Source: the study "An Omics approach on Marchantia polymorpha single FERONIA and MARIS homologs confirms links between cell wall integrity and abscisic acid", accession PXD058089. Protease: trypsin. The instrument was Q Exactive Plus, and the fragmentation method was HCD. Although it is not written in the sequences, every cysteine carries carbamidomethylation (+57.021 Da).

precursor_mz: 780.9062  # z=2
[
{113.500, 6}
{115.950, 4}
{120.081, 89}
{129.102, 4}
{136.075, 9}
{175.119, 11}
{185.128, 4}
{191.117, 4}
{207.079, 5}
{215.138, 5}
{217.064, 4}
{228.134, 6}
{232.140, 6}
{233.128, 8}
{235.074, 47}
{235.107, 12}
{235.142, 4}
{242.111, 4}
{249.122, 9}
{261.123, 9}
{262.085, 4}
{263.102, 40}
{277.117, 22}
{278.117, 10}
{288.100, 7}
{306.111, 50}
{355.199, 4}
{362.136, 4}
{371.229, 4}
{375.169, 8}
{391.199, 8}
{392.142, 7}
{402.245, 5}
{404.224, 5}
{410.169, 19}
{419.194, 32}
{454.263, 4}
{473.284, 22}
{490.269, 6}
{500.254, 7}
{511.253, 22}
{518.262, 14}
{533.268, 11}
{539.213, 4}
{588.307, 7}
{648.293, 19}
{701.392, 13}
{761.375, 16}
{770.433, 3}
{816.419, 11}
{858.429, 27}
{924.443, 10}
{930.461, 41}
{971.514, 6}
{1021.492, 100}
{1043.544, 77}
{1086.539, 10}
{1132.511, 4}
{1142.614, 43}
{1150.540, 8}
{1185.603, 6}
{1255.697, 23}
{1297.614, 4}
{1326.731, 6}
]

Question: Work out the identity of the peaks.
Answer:
m/z 175.119: y1
m/z 232.140: y2
m/z 402.245: y4
m/z 473.284: y5
m/z 588.307: y6
m/z 701.392: y7
m/z 816.419: y8
m/z 930.461: y9
m/z 1043.544: y10
m/z 1142.614: y11
m/z 1255.697: y12
m/z 1326.731: y13
m/z 235.074: b2
m/z 306.111: b3
m/z 419.194: b4
m/z 518.262: b5
m/z 217.064: b2-H2O
m/z 242.111: b3-CH4SO
m/z 288.100: b3-H2O
m/z 355.199: b4-CH4SO
m/z 454.263: b5-CH4SO
m/z 500.254: b5-H2O
m/z 207.079: a2
m/z 278.117: a3
m/z 391.199: a4
m/z 490.269: a5
m/z 185.128: internal AL
m/z 228.134: internal IN
m/z 371.229: internal SALV

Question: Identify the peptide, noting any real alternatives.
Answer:
* M[Oxidation]SALVINDLDAGLGR	99%

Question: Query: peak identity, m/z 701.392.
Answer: The peak at m/z 701.392 is y7: the last 7 residues (LDAGLGR), charge 1+.

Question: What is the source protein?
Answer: Ribulose bisphosphate carboxylase/oxygenase activase, chloroplastic (MARPO_0031s0065, A0A2R6X7L7), residues 281 to 295.

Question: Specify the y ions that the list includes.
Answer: y1, y2, y4, y5, y6, y7, y8, y9, y10, y11, y12 and y13.

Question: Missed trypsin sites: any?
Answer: No missed cleavages.